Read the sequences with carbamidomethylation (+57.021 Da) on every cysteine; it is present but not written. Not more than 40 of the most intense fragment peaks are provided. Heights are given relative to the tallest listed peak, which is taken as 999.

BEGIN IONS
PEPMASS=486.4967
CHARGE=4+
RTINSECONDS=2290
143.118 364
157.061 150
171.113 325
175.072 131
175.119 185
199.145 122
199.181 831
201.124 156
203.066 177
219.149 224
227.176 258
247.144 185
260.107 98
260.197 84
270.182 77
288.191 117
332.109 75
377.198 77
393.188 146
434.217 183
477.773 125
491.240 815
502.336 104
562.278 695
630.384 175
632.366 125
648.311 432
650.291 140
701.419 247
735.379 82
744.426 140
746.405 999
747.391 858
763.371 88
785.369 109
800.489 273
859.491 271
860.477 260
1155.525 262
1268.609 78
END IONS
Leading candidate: VFMQPAHEGTGIIAGGAMR
P(correct): 90%
Modifications: none | Calculated mass: 1941.9553 Da | Error: +1.2 ppm | Explained intensity: 27% | Bonds covered: 8 of 18 | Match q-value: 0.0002 | Species: Photorhabdus laumondii | Observed mass: 1941.958 Da
What each peak is: 175.119 [y1]; 377.198 [y3]; 434.217 [y4]; 491.240 [y5]; 562.278 [y6]; 247.144 [b2]; 1155.525 [b11]; 1268.609 [b12]; 219.149 [a2]; 260.107 [internal GAM]

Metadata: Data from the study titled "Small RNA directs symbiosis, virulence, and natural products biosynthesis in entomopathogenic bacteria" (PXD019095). The origin of the sample is Photorhabdus laumondii. Protease: trypsin. The mass spectrometer used for acquisition was Q Exactive.